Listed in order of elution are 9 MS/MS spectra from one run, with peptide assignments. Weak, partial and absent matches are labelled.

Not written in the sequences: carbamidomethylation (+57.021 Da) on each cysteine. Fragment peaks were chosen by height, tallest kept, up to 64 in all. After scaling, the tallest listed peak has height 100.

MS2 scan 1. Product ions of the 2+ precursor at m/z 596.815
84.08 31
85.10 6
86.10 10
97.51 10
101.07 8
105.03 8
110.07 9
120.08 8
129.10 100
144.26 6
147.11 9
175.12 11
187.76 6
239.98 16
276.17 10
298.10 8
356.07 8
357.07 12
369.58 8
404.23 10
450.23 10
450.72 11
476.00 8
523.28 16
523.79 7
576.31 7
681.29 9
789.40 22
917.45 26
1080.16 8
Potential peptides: not identified

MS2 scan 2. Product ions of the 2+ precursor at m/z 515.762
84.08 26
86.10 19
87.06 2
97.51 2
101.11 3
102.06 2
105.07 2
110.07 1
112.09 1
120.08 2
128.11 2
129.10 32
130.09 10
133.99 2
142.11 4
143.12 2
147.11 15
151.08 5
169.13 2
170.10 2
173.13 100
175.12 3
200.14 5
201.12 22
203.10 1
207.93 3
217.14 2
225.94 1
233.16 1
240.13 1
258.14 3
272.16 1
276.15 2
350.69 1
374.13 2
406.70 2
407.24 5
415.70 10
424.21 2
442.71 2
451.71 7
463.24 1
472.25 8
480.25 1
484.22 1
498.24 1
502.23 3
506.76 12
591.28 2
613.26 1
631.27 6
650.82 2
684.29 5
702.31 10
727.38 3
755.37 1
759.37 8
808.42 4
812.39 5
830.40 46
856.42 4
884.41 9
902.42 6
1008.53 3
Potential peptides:
1) KAGGTGPGEEK (70%)
Matched peaks:
84.08 26 imm. K-NH3
86.10 19 ?
87.06 2 ?
97.51 2 ?
101.11 3 a1
102.06 2 imm. E
105.07 2 ?
110.07 1 ?
112.09 1 ?
120.08 2 ?
128.11 2 ?
129.10 32 y1-H2O
130.09 10 y1-NH3
133.99 2 ?
142.11 4 ?
143.12 2 ?
147.11 15 y1
151.08 5 ?
169.13 2 ?
170.10 2 ?
173.13 100 ?
175.12 3 ?
200.14 5 b2
201.12 22 ?
203.10 1 ?
207.93 3 ?
217.14 2 ?
225.94 1 ?
233.16 1 ?
240.13 1 b3-NH3
258.14 3 y2-H2O
272.16 1 ?
276.15 2 y2
350.69 1 ?
374.13 2 ?
406.70 2 ?
407.24 5 ?
415.70 10 ?
424.21 2 ?
442.71 2 b10(2+)
451.71 7 y10(2+)
463.24 1 ?
472.25 8 b6
480.25 1 ?
484.22 1 ?
498.24 1 ?
502.23 3 ?
506.76 12 precursor-H2O(2+)
591.28 2 ?
613.26 1 ?
631.27 6 ?
650.82 2 ?
684.29 5 ?
702.31 10 ?
727.38 3 a9
755.37 1 b9
759.37 8 ?
808.42 4 ?
812.39 5 ?
830.40 46 ?
856.42 4 a10
884.41 9 b10
902.42 6 y10
1008.53 3 ?

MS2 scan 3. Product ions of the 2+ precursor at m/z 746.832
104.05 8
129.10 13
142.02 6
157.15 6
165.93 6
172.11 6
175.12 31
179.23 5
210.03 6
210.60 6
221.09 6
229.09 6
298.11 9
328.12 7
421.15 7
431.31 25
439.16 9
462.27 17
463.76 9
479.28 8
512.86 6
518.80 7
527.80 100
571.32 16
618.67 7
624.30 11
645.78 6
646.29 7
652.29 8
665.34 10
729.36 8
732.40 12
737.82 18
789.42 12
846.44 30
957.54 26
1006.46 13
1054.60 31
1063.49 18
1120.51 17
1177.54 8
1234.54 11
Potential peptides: unassigned

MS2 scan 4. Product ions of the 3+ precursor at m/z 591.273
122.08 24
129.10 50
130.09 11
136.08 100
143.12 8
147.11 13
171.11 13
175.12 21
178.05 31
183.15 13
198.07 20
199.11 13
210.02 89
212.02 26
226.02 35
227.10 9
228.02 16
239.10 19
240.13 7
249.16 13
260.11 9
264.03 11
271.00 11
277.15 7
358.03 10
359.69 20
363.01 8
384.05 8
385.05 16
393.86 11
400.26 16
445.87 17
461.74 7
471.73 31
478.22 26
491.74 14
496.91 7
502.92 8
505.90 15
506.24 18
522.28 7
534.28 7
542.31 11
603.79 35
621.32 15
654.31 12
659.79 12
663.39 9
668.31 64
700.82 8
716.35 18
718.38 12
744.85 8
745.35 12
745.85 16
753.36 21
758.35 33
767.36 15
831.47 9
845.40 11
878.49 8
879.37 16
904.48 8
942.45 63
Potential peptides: no reliable match
Part of the spectrum fits: YLKSEPIPESNDGPVK (3+, m/z 591.64): 147.11 y1, 277.15 b2, 400.26 y4, 621.32 b5, 716.35 y7, 845.40 y8, 942.45 y9

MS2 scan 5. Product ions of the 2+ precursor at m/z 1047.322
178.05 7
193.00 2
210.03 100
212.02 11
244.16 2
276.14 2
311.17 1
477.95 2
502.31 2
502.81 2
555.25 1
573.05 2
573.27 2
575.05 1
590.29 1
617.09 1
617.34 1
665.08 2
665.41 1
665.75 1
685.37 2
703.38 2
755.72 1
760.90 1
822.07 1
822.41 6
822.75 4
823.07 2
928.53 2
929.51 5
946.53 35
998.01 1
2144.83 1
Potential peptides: no reliable match

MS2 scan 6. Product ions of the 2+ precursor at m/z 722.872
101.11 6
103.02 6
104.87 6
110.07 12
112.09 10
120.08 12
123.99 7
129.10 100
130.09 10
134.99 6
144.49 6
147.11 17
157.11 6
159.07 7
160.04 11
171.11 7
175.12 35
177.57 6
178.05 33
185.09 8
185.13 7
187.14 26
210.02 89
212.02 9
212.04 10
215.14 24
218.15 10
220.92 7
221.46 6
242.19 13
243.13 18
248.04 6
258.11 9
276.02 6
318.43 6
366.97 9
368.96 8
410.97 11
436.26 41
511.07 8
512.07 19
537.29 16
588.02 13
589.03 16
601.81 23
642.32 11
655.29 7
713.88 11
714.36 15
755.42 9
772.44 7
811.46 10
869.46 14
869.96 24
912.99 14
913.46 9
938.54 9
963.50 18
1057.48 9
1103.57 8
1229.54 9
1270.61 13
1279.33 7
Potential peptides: none found

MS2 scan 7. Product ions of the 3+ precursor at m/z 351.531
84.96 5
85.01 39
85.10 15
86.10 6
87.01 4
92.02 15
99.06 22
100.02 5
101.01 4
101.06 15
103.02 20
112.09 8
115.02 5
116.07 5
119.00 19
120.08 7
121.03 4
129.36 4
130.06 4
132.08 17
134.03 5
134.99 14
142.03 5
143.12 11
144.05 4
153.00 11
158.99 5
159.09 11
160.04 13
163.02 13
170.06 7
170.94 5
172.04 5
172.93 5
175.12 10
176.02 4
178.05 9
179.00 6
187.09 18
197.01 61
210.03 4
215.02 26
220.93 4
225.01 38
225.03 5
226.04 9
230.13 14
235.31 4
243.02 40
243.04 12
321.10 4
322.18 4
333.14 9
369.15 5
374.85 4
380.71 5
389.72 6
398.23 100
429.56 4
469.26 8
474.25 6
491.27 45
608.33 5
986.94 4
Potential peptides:
1) AWGLRFFR (50%)
Matched peaks:
84.96 5 ?
85.01 39 ?
85.10 15 ?
86.10 6 imm. L/I
87.01 4 ?
92.02 15 ?
99.06 22 ?
100.02 5 ?
101.01 4 ?
101.06 15 ?
103.02 20 ?
112.09 8 imm. R-NH3
115.02 5 ?
116.07 5 ?
119.00 19 ?
120.08 7 imm. F
121.03 4 ?
129.36 4 ?
130.06 4 ?
132.08 17 ?
134.03 5 ?
134.99 14 ?
142.03 5 ?
143.12 11 ?
144.05 4 ?
153.00 11 ?
158.99 5 ?
159.09 11 imm. W
160.04 13 ?
163.02 13 ?
170.06 7 ?
170.94 5 ?
172.04 5 ?
172.93 5 ?
175.12 10 y1
176.02 4 ?
178.05 9 ?
179.00 6 ?
187.09 18 ?
197.01 61 ?
210.03 4 ?
215.02 26 ?
220.93 4 ?
225.01 38 ?
225.03 5 ?
226.04 9 ?
230.13 14 a2
235.31 4 ?
243.02 40 ?
243.04 12 ?
321.10 4 ?
322.18 4 ?
333.14 9 ?
369.15 5 ?
374.85 4 ?
380.71 5 ?
389.72 6 y6-NH3(2+)
398.23 100 y6(2+)
429.56 4 ?
469.26 8 y3
474.25 6 ?
491.27 45 y7(2+)
608.33 5 y4-NH3
986.94 4 ?

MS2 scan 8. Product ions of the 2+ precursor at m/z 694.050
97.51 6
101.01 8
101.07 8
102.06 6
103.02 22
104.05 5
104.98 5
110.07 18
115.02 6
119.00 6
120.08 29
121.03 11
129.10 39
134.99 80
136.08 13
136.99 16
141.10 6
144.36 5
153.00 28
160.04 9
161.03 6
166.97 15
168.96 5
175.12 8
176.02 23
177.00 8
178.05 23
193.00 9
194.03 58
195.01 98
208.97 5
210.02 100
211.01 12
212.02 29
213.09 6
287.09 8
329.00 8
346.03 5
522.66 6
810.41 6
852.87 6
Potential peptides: no reliable match

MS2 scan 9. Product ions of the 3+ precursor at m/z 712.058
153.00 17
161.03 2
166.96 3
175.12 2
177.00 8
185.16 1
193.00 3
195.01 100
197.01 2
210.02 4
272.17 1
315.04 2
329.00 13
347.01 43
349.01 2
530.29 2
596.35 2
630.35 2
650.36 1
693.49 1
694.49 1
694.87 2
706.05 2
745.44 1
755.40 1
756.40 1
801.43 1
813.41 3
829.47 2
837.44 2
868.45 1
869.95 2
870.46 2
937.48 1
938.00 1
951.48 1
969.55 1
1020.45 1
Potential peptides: no peptide assigned

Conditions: The study's record names Homo sapiens and Mus musculus. Proteolysis was carried out with trypsin. Instrument: Q Exactive.